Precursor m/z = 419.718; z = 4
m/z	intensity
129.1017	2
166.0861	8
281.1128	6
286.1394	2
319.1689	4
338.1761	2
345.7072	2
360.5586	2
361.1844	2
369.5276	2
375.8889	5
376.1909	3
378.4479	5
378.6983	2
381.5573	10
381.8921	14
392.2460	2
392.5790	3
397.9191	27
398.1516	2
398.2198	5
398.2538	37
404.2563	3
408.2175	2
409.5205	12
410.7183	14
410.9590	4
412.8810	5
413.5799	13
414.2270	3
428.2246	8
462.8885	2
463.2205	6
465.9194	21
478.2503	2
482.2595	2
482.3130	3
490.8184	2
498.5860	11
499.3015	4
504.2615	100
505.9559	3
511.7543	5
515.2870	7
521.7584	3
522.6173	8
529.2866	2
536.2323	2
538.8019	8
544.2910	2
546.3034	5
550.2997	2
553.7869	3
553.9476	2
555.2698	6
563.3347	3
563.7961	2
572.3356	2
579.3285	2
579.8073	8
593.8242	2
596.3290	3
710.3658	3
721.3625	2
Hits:
1. TPRQKESQGNRIDF: very high, 99%
Modified residues: none
Formula: C70H114N24O24
Monoisotopic mass: 1674.8438 Da
Cleavages seen: 6 of 13
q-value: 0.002
Source protein: M23ase beta-sheet core domain-containing protein (CHLRE_01g025750v5, A0A2K3E6D8)
Organism: Chlamydomonas reinhardtii
Measured neutral mass: 1674.843 Da
Interpreted peaks:
mz,ion
166.0861,y1
281.1128,y2
319.1689,b8^3+
338.1761,b9^3+
361.1844,y6^2+
376.1909,b10^3+
428.2246,b11^3+
465.9194,b12^3+
478.2503,b8^2+
504.2615,b13^3+
550.2997,y4
555.2698,b10-17^2+
721.3625,y6

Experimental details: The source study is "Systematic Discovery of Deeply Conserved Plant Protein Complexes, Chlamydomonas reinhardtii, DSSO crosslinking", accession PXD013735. organism=Chlamydomonas reinhardtii. Co-fractionation and crosslinking mass spectrometry to discover conserved protein complexes in Chlamydomonas reinhardtii. A native cell extract was separated by size exclusion chromatography. Each fraction was crosslinked with DSSO and digested with trypsin or chymotrypsin, and each digest was run twice. Proteolytic enzyme: chymotrypsin. The fragmentation method was CID, and the measurements were made on Orbitrap Fusion Lumos.